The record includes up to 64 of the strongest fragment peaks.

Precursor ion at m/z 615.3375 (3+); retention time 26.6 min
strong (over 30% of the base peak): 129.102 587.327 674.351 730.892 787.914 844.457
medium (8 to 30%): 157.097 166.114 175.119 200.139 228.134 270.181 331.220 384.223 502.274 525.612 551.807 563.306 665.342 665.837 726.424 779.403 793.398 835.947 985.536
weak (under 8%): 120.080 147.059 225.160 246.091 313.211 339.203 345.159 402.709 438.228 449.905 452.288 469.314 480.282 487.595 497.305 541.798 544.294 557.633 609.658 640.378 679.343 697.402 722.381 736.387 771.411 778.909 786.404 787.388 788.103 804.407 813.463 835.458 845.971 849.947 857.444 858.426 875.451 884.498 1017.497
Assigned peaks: y1 +R = 175.119; y2 +R = 331.220; y2++ = 166.114; y7 = 804.407; y7++ = 402.709; y8 +A = 875.451; y8++ = 438.228; y9++ +K = 502.274; y10++ +V = 551.807; y11++ +A = 587.327; y12++ +C[Propionamide] = 674.351; y13++ +I = 730.892; y14++ +N = 787.914; y14+++ = 525.612; y15++ +L = 844.457; y15+++ = 563.306; b2 +GV = 157.097; b3 +L = 270.181; b4 +N = 384.223; b5 +I = 497.305; y2-H2O = 313.211; y7-H2O = 786.404; y7-NH3 = 787.388; y8-H2O = 857.444; y8-NH3 = 858.426; y9-H2O = 985.536; y12-H2O++ = 665.342; y12-NH3++ = 665.837; y13-NH3++ = 722.381; y14-H2O++ = 778.909; y14-NH3++ = 779.403; y15-NH3++ = 835.947; b5-NH3 = 480.282; a2 = 129.102; a5 = 469.314; precursor-NH3+++ = 609.658; internal KA = 200.139; internal LN = 228.134; internal C[Propionamide]A = 246.091; internal C[Propionamide]AV = 345.159; immonium F = 120.080
Plausible peptides:
  GVLNIC[Propionamide]AVKAPGFGDRR - good, 90%
Mods: propionamide on C6 | Molecular formula: C80H134N26O22S | Mass error: +1.1 ppm | Explained intensity: 84% | Species: Akkermansia muciniphila

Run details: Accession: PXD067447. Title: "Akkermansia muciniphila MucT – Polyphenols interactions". Source species: Akkermansia muciniphila ATCC BAA-835. Recorded for this sample: strain: MucT (ATCC BAA-835); material: cells; medium: basal medium; treatment: vehicle control; time: 21 h. The proteins were cleaved with trypsin. MS2 spectra: HCD, acquired on Orbitrap Exploris 480.